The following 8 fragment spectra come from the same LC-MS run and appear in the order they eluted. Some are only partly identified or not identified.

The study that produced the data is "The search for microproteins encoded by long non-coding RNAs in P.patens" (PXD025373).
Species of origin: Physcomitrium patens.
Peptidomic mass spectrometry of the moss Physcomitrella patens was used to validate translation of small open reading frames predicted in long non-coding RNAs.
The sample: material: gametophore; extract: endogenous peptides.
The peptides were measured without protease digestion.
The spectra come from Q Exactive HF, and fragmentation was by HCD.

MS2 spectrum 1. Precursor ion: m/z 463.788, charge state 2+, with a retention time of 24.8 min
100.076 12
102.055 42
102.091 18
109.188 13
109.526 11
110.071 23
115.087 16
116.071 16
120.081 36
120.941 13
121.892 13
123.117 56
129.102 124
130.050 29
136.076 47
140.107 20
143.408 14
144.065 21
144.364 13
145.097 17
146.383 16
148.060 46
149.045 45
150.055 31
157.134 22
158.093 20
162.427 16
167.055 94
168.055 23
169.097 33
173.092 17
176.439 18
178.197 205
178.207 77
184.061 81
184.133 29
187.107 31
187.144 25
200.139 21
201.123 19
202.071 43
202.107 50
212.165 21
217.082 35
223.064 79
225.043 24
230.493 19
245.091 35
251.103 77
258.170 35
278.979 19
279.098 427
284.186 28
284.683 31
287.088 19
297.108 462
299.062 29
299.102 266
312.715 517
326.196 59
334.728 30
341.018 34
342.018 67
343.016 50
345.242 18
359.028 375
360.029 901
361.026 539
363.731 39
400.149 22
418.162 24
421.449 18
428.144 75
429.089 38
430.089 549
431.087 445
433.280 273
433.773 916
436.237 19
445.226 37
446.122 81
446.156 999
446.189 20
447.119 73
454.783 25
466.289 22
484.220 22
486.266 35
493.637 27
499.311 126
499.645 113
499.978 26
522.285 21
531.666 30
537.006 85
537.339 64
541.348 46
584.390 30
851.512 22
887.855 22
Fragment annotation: none
Top candidate: not identified

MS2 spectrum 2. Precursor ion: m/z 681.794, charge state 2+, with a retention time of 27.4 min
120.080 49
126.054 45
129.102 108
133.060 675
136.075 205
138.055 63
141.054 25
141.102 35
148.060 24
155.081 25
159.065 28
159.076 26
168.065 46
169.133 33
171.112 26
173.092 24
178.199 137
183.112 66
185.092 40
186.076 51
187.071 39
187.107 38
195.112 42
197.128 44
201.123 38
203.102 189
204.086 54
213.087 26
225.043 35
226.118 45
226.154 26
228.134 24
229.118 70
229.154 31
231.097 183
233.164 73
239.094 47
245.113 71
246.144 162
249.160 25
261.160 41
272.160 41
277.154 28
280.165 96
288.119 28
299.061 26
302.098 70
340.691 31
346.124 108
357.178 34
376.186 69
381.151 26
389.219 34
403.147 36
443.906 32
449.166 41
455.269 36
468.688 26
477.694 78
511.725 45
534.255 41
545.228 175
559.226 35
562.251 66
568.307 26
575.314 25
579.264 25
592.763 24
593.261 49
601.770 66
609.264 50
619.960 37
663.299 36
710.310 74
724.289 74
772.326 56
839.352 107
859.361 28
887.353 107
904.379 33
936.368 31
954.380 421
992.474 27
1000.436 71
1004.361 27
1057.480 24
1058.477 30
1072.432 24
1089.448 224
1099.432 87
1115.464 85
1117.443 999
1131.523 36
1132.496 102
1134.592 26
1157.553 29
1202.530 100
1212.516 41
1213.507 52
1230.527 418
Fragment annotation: 133.060 [y1 +N]; 246.144 [y2 +L]; 904.379 [y7]; 1132.496 [y9 +DI]; 231.097 [b2 +TE]; 346.124 [b3 +D]; 710.310 [b6 +INH]; 839.352 [b7 +E]; 954.380 [b8 +D]; 477.694 [b8(2+)]; 1117.443 [b9 +Y]; 559.226 [b9(2+)]; 1230.527 [b10 +L]; 228.134 [y2-18]; 229.118 [y2-17]; 772.326 [y6-18]; 887.353 [y7-17]; 1000.436 [y8-17]; 1115.464 [y9-17]; 213.087 [b2-18]; 936.368 [b8-18]; 468.688 [b8-18(2+)]; 1099.432 [b9-18]; 1212.516 [b10-18]; 1213.507 [b10-17]; 203.102 [a2]; 1089.448 [a9]; 1202.530 [a10]; 249.160 [int YL-28]; 277.154 [int YL]; 381.151 [int NHE]; 136.075 [imm. Y]
Top candidate: TEDINHEDYLN - 0.98
Bonds covered: 8 of 10; Taxon: Physcomitrium patens; Residues the ladder does not order: T1-E2, N5-H6

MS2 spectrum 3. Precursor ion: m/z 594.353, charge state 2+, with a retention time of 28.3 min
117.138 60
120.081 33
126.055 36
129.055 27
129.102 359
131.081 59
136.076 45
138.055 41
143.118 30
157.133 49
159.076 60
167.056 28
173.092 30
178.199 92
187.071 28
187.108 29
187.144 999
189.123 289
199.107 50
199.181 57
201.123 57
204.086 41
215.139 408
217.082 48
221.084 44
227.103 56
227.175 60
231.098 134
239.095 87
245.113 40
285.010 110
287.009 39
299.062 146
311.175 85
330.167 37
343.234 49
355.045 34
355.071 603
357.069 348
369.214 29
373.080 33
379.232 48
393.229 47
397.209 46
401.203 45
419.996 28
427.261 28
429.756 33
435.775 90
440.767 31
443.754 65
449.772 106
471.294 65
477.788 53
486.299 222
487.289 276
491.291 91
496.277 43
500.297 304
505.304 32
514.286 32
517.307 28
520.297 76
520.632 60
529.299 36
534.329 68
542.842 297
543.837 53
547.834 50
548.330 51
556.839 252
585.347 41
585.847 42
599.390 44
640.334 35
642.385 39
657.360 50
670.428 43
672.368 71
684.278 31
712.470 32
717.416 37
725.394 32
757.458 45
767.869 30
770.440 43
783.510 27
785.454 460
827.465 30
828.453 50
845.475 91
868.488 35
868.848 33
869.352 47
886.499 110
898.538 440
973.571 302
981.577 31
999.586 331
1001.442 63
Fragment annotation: 189.123 [y2 +LG]; 717.416 [y7]; 845.475 [y8 +Q]; 973.571 [y9 +K]; 487.289 [y9(2+)]; 215.139 [b2 +TI]; 343.234 [b3 +K]; 471.294 [b4 +Q]; 599.390 [b5 +K]; 670.428 [b6 +A]; 757.458 [b7 +S]; 379.232 [b7(2+)]; 886.499 [b8 +E]; 443.754 [b8(2+)]; 999.586 [b9 +L]; 500.297 [b9(2+)]; 556.839 [b10(2+) +L]; 827.465 [y8-18]; 828.453 [y8-17]; 868.488 [b8-18]; 981.577 [b9-18]; 491.291 [b9-18(2+)]; 547.834 [b10-18(2+)]; 548.330 [b10-17(2+)]; 187.144 [a2]; 585.347 [p-18(2+)]; 585.847 [p-17(2+)]; 131.081 [int AS-28]; 159.076 [int AS]; 199.181 [int LL-28]; 217.082 [int SE]; 227.175 [int LL]; 330.167 [int SEL]; 401.203 [int ASEL]
Top candidate: TIKQKASELLG - 0.99
Bonds covered: 9 of 10; Taxon: Physcomitrium patens; Residues the ladder does not order: T1-I2

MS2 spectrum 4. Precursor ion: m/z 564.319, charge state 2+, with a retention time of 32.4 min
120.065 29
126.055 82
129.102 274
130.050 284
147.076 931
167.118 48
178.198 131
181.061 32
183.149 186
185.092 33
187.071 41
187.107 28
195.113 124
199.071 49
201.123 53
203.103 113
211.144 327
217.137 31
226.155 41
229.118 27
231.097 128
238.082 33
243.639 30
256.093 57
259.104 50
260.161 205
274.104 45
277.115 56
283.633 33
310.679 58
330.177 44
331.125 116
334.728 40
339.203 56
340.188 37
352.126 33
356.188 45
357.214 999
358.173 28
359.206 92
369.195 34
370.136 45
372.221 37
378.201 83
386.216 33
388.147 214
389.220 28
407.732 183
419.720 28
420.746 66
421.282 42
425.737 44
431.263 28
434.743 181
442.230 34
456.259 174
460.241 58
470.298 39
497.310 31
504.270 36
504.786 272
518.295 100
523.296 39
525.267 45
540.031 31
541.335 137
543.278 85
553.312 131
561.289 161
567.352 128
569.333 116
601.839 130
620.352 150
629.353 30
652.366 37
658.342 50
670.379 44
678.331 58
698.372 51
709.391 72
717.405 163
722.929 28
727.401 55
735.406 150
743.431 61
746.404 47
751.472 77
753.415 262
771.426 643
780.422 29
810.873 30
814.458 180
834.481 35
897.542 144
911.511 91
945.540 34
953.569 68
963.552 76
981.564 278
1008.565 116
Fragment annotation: 147.076 [y1 +Q]; 260.161 [y2 +L]; 357.214 [y3 +P]; 470.298 [y4 +L]; 567.352 [y5 +P]; 897.542 [y8 +KTT]; 231.097 [b2 +TE]; 460.241 [b4 +KT]; 561.289 [b5 +T]; 658.342 [b6 +P]; 771.426 [b7 +L]; 386.216 [b7(2+)]; 434.743 [b8(2+) +P]; 981.564 [b9 +L]; 130.050 [y1-17]; 339.203 [y3-18]; 340.188 [y3-17]; 1008.565 [y9-18]; 504.786 [y9-18(2+)]; 442.230 [b4-18]; 543.278 [b5-18]; 753.415 [b7-18]; 425.737 [b8-18(2+)]; 963.552 [b9-18]; 203.103 [a2]; 743.431 [a7]; 953.569 [a9]; 183.149 [int PL-28]; 211.144 [int PL]; 421.282 [int PLPL]
Top candidate: TEKTTPLPLQ - 0.98
Bonds covered: 7 of 9; Taxon: Physcomitrium patens; Residues the ladder does not order: T1-E2, K3-T4

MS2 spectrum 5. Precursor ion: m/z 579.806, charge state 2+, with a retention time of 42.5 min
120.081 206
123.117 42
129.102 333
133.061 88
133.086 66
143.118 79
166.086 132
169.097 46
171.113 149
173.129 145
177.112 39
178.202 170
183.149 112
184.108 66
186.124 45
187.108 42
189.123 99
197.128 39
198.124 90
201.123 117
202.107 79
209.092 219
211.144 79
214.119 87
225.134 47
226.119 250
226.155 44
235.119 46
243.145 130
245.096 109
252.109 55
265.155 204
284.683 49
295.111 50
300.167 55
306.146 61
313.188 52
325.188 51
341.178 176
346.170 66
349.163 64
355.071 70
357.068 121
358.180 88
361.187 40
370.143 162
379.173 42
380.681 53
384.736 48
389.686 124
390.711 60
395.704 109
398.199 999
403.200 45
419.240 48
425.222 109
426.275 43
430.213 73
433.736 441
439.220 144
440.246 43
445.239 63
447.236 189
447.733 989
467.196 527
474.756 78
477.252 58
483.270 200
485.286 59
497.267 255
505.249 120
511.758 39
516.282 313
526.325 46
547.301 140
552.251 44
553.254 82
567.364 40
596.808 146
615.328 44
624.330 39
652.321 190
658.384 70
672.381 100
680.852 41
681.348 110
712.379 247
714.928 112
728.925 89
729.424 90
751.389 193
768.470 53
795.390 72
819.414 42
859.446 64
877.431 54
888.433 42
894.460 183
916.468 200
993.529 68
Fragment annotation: 166.086 [y1 +F]; 265.155 [y2 +V]; 615.328 [y5 +HNV]; 712.379 [y6 +P]; 859.446 [y7 +F]; 916.468 [y8 +G]; 243.145 [b2 +NK]; 300.167 [b3 +G]; 447.236 [b4 +F]; 681.348 [b6 +PH]; 341.178 [b6(2+)]; 795.390 [b7 +N]; 398.199 [b7(2+)]; 894.460 [b8 +V]; 447.733 [b8(2+)]; 993.529 [b9 +V]; 497.267 [b9(2+)]; 225.134 [b2-18]; 226.119 [b2-17]; 430.213 [b4-17]; 389.686 [b7-17(2+)]; 877.431 [b8-17]; 439.220 [b8-17(2+)]; 419.240 [a4]; 186.124 [int KG]; 214.119 [int NV]; 235.119 [int PH]; 252.109 [int HN]; 313.188 [int NVV]; 349.163 [int PHN]; 547.301 [int PHNVV]; 120.081 [imm. F]
Top candidate: NKGFPHNVVF - 0.98
Bonds covered: 8 of 9; Residues the ladder does not order: N1-K2

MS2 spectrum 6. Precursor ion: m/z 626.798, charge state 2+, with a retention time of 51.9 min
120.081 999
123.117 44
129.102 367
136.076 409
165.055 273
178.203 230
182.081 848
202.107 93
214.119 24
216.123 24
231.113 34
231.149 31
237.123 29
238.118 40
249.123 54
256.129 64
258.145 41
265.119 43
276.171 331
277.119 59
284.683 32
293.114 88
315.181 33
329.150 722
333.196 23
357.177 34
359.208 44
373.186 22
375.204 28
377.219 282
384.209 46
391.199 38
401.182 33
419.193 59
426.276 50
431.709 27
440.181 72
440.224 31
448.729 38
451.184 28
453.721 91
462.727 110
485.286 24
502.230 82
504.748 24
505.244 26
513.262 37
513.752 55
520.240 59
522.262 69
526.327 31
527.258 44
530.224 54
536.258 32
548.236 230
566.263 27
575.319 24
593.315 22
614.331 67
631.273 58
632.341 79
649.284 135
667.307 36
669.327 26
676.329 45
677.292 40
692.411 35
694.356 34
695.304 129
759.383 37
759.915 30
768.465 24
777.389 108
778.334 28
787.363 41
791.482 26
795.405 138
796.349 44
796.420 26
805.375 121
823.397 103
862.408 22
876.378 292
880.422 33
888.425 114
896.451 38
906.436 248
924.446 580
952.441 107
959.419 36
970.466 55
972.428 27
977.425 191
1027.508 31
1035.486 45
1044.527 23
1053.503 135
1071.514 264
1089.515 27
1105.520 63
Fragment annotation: 182.081 [y1 +Y]; 329.150 [y2 +F]; 876.378 [y7]; 977.425 [y8 +T]; 1105.520 [y9 +K]; 276.171 [b2 +FK]; 377.219 [b3 +T]; 632.341 [b6 +PGT]; 795.405 [b7 +Y]; 924.446 [b8 +E]; 462.727 [b8(2+)]; 1071.514 [b9 +F]; 536.258 [b9(2+)]; 440.181 [y3-18]; 959.419 [y8-18]; 359.208 [b3-18]; 614.331 [b6-18]; 777.389 [b7-18]; 906.436 [b8-18]; 453.721 [b8-18(2+)]; 1053.503 [b9-18]; 527.258 [b9-18(2+)]; 896.451 [a8]; 237.123 [int TY-28]; 238.118 [int TPG-18]; 249.123 [int EF-28]; 256.129 [int TPG]; 265.119 [int TY]; 277.119 [int EF]; 293.114 [int YE]; 357.177 [int TPGT]; 419.193 [int PGTY]; 451.184 [int GTYE]; 548.236 [int PGTYE]; 695.304 [int PGTYEF]; 120.081 [imm. F]; 136.076 [imm. Y]
Top candidate: FKTPGTYEFY - 0.95
Bonds covered: 7 of 9; Taxon: Physcomitrium patens; Residues the ladder does not order: P4-T6

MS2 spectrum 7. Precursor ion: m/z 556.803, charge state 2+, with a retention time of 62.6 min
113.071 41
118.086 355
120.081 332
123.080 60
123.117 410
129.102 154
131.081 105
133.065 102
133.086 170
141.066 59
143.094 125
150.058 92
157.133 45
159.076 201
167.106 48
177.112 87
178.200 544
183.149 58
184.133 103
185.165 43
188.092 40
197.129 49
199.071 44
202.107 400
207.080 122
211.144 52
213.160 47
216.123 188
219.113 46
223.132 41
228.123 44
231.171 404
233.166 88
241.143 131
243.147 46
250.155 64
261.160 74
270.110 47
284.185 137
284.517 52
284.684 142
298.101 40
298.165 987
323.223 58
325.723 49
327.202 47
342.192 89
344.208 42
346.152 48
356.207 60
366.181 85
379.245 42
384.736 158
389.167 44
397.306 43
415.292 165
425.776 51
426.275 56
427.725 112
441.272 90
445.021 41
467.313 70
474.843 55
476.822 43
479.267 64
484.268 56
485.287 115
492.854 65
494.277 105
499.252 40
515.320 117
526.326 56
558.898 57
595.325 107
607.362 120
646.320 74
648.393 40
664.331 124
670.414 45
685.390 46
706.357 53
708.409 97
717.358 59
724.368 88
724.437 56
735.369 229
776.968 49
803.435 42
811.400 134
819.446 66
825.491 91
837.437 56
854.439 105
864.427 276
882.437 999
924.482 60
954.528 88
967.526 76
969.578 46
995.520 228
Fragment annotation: 118.086 [y1 +V]; 231.171 [y2 +L]; 724.437 [y6]; 825.491 [y7 +T]; 954.528 [y8 +E]; 159.076 [b2 +AS]; 389.167 [b4 +ET]; 664.331 [b6 +KF]; 735.369 [b7 +A]; 882.437 [b8 +F]; 995.520 [b9 +L]; 213.160 [y2-18]; 141.066 [b2-18]; 270.110 [b3-18]; 499.252 [b5-18]; 646.320 [b6-18]; 717.358 [b7-18]; 864.427 [b8-18]; 131.081 [a2]; 854.439 [a8]; 967.526 [a9]; 366.181 [int FAF]; 479.267 [int FAFL]; 494.277 [int KFAF]; 120.081 [imm. F]
Top candidate: ASETKFAFLV - 0.98
Bonds covered: 7 of 9; Taxon: Physcomitrium patens; Residues the ladder does not order: A1-S2, K5-F6

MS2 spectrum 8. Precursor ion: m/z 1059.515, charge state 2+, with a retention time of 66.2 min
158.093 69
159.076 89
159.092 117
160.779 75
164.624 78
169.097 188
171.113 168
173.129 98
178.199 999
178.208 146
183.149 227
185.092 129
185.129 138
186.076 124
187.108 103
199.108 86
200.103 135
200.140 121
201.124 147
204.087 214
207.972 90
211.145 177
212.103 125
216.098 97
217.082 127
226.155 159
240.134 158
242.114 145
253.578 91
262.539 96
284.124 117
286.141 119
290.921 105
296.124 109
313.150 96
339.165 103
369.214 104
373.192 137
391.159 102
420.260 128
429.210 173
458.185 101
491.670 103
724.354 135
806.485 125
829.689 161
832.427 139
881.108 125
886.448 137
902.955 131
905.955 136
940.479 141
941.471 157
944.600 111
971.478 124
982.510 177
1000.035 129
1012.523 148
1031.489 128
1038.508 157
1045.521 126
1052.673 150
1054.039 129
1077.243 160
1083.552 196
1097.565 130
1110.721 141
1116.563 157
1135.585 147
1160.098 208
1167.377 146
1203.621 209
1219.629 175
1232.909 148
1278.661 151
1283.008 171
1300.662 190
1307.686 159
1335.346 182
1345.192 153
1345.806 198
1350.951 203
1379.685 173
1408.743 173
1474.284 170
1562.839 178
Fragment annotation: none
Top candidate: no reliable match